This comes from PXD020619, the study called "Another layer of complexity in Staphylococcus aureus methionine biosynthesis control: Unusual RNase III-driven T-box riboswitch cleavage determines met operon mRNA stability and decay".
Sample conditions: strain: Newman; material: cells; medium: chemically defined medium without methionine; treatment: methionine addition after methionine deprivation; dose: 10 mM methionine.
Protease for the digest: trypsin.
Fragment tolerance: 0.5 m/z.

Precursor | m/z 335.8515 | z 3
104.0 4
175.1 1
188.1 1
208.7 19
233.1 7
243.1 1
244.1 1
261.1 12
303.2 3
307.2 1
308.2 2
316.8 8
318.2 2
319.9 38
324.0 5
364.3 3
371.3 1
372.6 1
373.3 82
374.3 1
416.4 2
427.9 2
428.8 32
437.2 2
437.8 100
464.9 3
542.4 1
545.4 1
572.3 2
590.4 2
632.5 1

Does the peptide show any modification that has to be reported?
No, none.

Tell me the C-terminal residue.
Arginine, written R.

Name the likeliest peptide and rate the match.
MELSEIKR, very high, 99%

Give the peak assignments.
208.7 y3^2, 233.1 a2, 261.1 b2, 303.2 y2, 316.8 y5^2, 364.3 y6-18^2, 373.3 y6^2, 428.8 y7-18^2, 437.8 y7^2, 572.3 b5-18, 590.4 b5

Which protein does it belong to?
Peptide chain release factor 2 (prfB, Q99VM1), residues 1 to 8.

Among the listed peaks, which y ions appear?
y2, y3, y5, y6 and y7.

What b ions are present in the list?
b2 and b5.